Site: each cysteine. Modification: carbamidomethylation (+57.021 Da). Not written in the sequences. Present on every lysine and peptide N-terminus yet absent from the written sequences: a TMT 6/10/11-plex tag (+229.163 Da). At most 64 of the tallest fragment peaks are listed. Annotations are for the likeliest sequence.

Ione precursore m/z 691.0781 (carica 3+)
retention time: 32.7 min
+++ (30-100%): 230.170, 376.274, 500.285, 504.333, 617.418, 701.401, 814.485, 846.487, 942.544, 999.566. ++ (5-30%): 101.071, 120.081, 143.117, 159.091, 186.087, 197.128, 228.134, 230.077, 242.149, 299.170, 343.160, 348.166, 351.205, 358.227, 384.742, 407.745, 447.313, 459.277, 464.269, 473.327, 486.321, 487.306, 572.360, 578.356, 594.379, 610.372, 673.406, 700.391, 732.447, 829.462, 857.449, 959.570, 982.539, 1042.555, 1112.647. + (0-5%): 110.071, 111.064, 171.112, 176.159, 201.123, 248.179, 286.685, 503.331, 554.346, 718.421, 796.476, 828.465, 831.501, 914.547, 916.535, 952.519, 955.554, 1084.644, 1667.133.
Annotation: {"376.274": "y1", "504.333": "y2", "617.418": "y3", "732.447": "y4", "846.487": "y5", "959.570": "y6", "358.227": "b1", "459.277": "b2", "572.360": "b3", "701.401": "b4", "814.485": "b5", "942.544": "b6", "999.566": "b7", "1112.647": "b8", "486.321": "y2-H2O", "487.306": "y2-NH3", "829.462": "y5-NH3", "554.346": "b3-H2O", "796.476": "b5-H2O", "982.539": "b7-NH3", "673.406": "a4", "914.547": "a6", "143.117": "internal GL-CO", "171.112": "internal GL", "186.087": "internal QG", "228.134": "internal IN", "230.077": "internal ND", "242.149": "internal LQ", "299.170": "internal LQG", "343.160": "internal IND", "101.071": "immonium Q", "230.170": "whole tag"}
Assignment: QTLELQGLINDLQK (almost certain)
Modifications: only the fixed ones
Monoisotopic mass: 2070.2090 Da
Mass error: +1.6 ppm
Protein: Desmoplakin (DSP, A0A8V0Y884)
Location: 1766-1779
Taxon: Gallus gallus

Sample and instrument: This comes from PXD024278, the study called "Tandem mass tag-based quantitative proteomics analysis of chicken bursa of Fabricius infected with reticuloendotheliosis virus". Origin (species): Gallus gallus. Sample details: strain: specific-pathogen-free chicken; material: bursa of Fabricius; fraction: 5. Protein digestion was performed with trypsin. Setup: Q Exactive Plus, HCD.